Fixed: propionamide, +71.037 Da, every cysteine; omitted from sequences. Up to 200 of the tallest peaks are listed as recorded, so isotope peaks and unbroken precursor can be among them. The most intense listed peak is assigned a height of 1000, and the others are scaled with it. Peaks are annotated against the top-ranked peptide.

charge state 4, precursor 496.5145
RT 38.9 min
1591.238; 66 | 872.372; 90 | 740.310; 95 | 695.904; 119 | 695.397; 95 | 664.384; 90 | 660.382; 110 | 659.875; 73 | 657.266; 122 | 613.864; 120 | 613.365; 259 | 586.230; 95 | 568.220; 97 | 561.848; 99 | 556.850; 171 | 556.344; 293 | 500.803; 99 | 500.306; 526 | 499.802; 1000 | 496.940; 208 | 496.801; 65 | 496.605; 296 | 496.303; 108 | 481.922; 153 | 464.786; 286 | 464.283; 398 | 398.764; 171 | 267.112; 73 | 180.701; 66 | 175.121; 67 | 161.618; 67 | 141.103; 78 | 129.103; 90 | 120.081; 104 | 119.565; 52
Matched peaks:
| m/z | ion |
|---|---|
| 499.802 | y9^2 |
| 500.306 | y9^2+i |
| 464.283 | y8^2 |
| 556.344 | y10^2 |
| 464.786 | y8^2+i |
| 613.365 | y11^2 |
| 556.850 | y10^2+i |
| 398.764 | y7^2 |
| 657.266 | b6 |
| 613.864 | y11^2+i |
| 120.081 | imm. F |
| 500.803 | y9^2+2i |
| 568.220 | b5-18 |
| 586.230 | b5 |
| 740.310 | b7-18 |
| 267.112 | b2 |
| 175.121 | y1 |
Suggested sequence: EHGDFATNLAMLLARPAR
How sure: high, 99%
Not ruled out: none
Monoisotopic mass: 1982.0156 Da | Precursor error: +6.7 ppm | Bonds covered: 9 of 17 | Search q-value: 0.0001 | Residues whose order the peaks leave open: E1-H2, G3-F5, L12-A17

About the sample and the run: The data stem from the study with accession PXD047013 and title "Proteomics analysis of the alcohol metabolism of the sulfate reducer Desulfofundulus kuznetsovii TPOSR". Organism(s): Desulfofundulus sp. TPOSR. Cell pellets sonicated in Tris-HCl, reduced (DTT), denatured (urea), alkylated (acrylamide), protein aggregation capture on magnetic beads, trypsin digestion, C8 cleanup; nanoLC C18 50 min gradient, Orbitrap Exploris 480 MS/MS, label-free quantification. Sample conditions: strain: TPOSR (DSM 110707); genome: GCF_011393055.1; material: cells; treatment: lactate (20 mM) as electron donor; time: mid-exponential phase. Proteins were digested with trypsin. Which instrument and fragmentation? Orbitrap Exploris 480 and HCD.